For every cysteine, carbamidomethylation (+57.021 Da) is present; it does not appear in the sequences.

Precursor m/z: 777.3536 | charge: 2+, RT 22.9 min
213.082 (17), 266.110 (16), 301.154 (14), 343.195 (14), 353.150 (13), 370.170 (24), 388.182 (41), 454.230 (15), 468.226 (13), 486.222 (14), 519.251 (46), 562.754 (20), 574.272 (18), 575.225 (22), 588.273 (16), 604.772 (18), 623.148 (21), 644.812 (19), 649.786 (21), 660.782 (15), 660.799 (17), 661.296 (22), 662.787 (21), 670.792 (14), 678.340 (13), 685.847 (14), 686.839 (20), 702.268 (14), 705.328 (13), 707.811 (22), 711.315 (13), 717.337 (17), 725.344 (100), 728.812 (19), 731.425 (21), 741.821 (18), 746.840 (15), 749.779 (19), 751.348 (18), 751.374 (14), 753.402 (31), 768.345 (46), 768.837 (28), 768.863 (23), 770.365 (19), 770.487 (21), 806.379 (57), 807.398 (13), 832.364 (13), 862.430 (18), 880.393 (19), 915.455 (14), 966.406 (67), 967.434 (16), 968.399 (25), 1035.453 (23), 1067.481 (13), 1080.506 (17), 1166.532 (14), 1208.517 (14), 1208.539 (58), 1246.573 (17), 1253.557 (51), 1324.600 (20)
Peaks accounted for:
m/z 966.41: y7
m/z 806.38: y6
m/z 1253.56: y10
m/z 519.25: y4
m/z 768.35: prec-H2O 2+
m/z 388.18: b4
m/z 768.84: prec-NH3 2+
m/z 370.17: b4-H2O
m/z 1035.45: b9
m/z 1324.60: y11
m/z 301.15: b3
m/z 1166.53: y9
m/z 705.33: y5
m/z 832.36: b8-NH3
Top candidate: TQASTVCTWSQER (high)
Modified residues: only the fixed ones
Elemental formula: C63H100N20O24S
Calculated monoisotopic mass: 1552.6940 Da
Explained intensity: 31%
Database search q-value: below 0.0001
Protein match: Integrin alpha-E (ITGAE, P38570)
Protein positions: 1027-1039
Observed mass: 1552.693 Da
Residues the ladder does not order: T1-Q2, T5-V6, S10-R13

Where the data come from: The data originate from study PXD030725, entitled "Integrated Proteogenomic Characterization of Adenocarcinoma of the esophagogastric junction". Sample from Homo sapiens. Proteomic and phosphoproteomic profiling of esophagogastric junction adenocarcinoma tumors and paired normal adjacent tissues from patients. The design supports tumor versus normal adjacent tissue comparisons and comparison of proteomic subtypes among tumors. Sample conditions: material: esophagogastric junction tissue. The proteins had been digested by trypsin. The instrument in this experiment was autoflex.